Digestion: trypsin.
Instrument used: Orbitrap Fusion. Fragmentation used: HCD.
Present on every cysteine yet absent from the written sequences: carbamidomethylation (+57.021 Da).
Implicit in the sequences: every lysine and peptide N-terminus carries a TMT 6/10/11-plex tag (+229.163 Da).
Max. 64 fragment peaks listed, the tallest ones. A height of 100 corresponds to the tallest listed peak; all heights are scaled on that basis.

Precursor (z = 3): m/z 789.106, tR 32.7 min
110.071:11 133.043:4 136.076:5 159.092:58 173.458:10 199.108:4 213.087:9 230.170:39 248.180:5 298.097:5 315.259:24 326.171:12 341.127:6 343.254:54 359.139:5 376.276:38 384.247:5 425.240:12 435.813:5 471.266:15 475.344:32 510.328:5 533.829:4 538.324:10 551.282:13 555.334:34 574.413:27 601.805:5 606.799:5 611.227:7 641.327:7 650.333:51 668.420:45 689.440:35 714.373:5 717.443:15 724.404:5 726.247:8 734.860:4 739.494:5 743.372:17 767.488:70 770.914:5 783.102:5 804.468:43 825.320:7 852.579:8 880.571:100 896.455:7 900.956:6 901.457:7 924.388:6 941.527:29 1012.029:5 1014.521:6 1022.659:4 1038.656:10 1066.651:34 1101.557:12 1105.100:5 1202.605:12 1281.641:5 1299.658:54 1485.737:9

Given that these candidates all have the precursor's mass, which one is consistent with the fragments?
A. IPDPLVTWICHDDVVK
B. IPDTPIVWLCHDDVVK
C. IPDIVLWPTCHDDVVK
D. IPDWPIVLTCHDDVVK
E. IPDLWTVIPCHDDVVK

C
For the b and y ions, the match counts are 13 for A, 13 for B, 23 for C, 15 for D and 14 for E.

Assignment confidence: 99%
Peaks accounted for: imm(H) (110.071); imm(C(cam)) (133.043); imm(W) (159.092); int. PT (199.108); int. PD (213.087); intact tag (230.170); int. CH (298.097); a1 (315.259); int. PDI (326.171); int. PTC-H2O (341.127); b1 (343.254); int. PTC (359.139); y1 (376.276); int. PDIV (425.240); y6++ (471.266); y2 (475.344); int. PDIVL (538.324); y7++ (551.282); b3 (555.334); y3 (574.413); y8++ (601.805); int. PTCHD (611.227); y9-H2O++ (641.327); y9++ (650.333); b4 (668.420); y4 (689.440); int. PDIVLW (724.404); int. PTCHDD (726.247); y10-NH3++ (734.860); a5 (739.494); y10++ (743.372); b5 (767.488); prec-H2O+++ (783.102); y5 (804.468); a6 (852.579); b6 (880.571); b13++ (896.455); y6 (941.527); y15++ (1012.029); a7 (1038.656); b7 (1066.651); y7 (1101.557); y8 (1202.605); y9-H2O (1281.641); y9 (1299.658); y10 (1485.737)